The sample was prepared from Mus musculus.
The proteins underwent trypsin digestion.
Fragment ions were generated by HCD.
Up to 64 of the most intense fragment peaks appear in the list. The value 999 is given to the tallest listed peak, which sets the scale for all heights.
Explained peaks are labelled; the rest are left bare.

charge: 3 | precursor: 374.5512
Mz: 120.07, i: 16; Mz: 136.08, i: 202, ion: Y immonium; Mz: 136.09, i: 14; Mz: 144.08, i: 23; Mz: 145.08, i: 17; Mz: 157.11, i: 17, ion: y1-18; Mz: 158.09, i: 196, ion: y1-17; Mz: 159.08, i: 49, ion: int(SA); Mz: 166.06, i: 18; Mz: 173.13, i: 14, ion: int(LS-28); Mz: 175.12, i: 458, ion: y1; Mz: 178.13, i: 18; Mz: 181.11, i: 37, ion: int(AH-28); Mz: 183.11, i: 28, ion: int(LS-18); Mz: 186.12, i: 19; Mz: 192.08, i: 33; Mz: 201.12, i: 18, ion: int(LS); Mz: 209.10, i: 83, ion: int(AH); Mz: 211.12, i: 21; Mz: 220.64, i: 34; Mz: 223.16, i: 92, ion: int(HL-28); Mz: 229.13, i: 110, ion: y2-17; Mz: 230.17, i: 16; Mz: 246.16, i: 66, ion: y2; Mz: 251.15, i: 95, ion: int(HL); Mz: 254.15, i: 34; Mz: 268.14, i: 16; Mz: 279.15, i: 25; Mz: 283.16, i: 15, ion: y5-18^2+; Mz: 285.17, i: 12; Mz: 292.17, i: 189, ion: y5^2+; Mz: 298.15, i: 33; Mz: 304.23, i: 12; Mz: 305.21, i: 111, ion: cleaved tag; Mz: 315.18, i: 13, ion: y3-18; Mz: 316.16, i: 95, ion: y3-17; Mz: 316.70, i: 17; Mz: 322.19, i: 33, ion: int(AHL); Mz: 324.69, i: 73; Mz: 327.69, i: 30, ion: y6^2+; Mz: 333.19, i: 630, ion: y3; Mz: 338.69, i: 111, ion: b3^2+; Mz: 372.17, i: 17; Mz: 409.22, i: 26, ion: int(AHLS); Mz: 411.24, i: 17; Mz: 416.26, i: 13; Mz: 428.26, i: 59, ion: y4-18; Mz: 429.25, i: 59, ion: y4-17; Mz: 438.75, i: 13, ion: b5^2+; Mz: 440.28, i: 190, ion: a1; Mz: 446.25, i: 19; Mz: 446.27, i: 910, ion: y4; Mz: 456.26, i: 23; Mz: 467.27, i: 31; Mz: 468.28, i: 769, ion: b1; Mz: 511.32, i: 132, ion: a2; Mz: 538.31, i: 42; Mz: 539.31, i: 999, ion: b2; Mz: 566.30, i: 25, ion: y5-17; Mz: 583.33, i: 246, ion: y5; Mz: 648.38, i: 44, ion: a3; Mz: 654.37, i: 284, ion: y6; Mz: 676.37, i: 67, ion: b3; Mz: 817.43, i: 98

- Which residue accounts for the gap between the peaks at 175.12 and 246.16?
  For a gap of 71.04, the match is alanine (A), with residue mass 71.04.

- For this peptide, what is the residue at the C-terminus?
  R, that is, arginine.

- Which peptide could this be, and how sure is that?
  1. [+304.2071]-YAHLSAR (very high)

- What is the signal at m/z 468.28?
  Peak at m/z 468.28, assigned b1: the first residue (Y), charge 1+.